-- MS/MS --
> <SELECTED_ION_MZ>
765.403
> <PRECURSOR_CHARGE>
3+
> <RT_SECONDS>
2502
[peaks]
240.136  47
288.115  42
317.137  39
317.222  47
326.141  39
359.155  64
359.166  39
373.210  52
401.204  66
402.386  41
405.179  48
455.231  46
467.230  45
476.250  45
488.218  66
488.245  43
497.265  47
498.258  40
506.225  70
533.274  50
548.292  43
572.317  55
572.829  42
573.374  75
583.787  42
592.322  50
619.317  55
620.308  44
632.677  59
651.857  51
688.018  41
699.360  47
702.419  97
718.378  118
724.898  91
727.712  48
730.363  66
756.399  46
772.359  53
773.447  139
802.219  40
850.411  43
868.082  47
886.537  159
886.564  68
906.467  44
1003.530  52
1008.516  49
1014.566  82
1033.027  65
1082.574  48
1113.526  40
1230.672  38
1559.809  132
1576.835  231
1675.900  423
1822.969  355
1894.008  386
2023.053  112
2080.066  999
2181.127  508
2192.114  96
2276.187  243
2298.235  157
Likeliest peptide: ITGEAFVQFASQELAEK[Carbamidomethyl]ALGK, favoured
Measured neutral mass: 2293.187 Da
Peak identities: 317.22 = y3, 573.37 = y5, 702.42 = y6, 773.45 = y7, 886.54 = y8, 572.32 = y10++, 1230.67 = y11, 724.90 = y13++, 1576.84 = y14, 1675.90 = y15, 1822.97 = y16, 1894.01 = y17, 2023.05 = y18, 2080.07 = y19, 2181.13 = y20, 727.71 = y20+++, 401.20 = b4, 619.32 = b6, 718.38 = b7, 1559.81 = y14-NH3, 1003.53 = y18-NH3++, 373.21 = a4, 359.16 = internal TGEA, 405.18 = internal GEAF

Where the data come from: Taxonomy: Mus musculus. Experimental condition: material: bone marrow myeloma cells; treatment: immunoprecipitation with anti-YBX1 antibody; extract: YBX1 immunoprecipitate, in-gel trypsin digest. The protease here was trypsin. The measurements used Q Exactive HF as the mass spectrometer and CID for fragmentation.